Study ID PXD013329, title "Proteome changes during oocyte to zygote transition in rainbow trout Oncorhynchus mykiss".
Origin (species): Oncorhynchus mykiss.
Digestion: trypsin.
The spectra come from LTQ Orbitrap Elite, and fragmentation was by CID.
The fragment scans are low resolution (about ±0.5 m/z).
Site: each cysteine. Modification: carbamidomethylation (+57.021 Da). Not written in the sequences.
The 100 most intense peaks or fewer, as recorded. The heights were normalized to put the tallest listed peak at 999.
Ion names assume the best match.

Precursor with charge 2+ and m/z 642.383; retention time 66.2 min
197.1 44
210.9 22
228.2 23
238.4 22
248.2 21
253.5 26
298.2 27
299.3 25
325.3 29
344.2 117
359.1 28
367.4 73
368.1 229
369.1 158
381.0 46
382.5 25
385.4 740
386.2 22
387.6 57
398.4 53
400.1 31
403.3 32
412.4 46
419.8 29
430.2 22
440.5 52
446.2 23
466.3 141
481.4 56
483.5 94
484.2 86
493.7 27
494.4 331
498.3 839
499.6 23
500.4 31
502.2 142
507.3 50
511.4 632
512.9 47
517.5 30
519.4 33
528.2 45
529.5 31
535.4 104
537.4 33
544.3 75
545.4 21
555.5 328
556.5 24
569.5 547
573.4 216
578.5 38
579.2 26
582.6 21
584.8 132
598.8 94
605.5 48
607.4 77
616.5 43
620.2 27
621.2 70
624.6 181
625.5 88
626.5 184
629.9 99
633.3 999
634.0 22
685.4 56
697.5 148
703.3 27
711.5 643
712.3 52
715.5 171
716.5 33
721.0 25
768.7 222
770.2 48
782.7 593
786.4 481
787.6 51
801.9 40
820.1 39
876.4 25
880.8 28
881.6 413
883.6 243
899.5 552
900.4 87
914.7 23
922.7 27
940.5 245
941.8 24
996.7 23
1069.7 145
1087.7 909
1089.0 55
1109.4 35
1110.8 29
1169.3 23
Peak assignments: 385.4: y3, 498.3: y4, 569.5: y5, 711.5: y7, 782.7: y8, 883.6: y9, 940.5: y10, 1087.7: y11, 197.1: b2, 344.2: b3, 502.2: b5, 573.4: b6, 715.5: b8, 786.4: b9, 899.5: b10, 996.7: b11, 367.4: y3-H2O, 481.4: y4-NH3, 922.7: y10-H2O, 1069.7: y11-H2O, 535.4: y11-H2O²⁺, 484.2: b5-H2O, 626.5: b7-H2O, 697.5: b8-H2O, 768.7: b9-H2O, 881.6: b10-H2O, 633.3: p-H2O²⁺, 386.2: y3 M+1, 716.5: b8 M+1, 787.6: b9 M+1, 900.4: b10 M+1
Likeliest peptide: PVFGTAAAALPLR
Conf.: 0.90
Alternatives: none close
Formula: C60H98N16O15
Calculated monoisotopic mass: 1282.7398 Da
Intensity explained: 67%
Bond coverage: 9 of 12
Measured neutral mass: 1282.751 Da
Cleavage: one end was not made by the enzyme